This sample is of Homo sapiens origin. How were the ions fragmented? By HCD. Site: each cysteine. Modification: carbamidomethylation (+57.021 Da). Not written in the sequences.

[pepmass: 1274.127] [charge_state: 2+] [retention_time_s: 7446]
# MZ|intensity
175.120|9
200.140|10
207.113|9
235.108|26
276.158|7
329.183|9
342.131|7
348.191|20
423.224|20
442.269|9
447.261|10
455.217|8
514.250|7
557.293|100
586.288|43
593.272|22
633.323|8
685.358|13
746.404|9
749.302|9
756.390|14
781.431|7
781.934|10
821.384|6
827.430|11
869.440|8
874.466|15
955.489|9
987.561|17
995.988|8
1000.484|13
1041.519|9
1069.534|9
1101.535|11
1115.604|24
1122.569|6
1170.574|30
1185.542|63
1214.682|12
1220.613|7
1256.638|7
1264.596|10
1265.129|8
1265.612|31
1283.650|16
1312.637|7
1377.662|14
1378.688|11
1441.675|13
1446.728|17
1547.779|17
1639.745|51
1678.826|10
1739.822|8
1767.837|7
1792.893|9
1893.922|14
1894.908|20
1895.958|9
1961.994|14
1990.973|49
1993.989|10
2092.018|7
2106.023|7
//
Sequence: AKELDPTNMTYITNQAAVYFEK 0.99
Elemental formula: C114H175N27O37S | Calculated mass: 2546.2363 Da | Bond coverage: 19 of 21 | Protein's organism: Homo sapiens
Peak labels:
| m/z | ion |
|---|---|
| 276.158 | y2 |
| 423.224 | y3 |
| 586.288 | y4 |
| 685.358 | y5 |
| 756.390 | y6 |
| 827.430 | y7 |
| 955.489 | y8 |
| 1069.534 | y9 |
| 1170.574 | y10 |
| 1283.650 | y11 |
| 1446.728 | y12 |
| 1547.779 | y13 |
| 1678.826 | y14 |
| 1792.893 | y15 |
| 1893.922 | y16 |
| 1990.973 | y17 |
| 995.988 | y17²⁺ |
| 2106.023 | y18 |
| 200.140 | b2 |
| 329.183 | b3 |
| 442.269 | b4 |
| 557.293 | b5 |
| 869.440 | b8 |
| 1000.484 | b9 |
| 1101.535 | b10 |
| 1264.596 | b11 |
| 1377.662 | b12 |
| 1961.994 | b18 |
| 633.323 | y11-H2O²⁺ |
| 1265.129 | precursor-H2O²⁺ |
| 1265.612 | precursor-NH3²⁺ |
| 455.217 | int(ELDP) |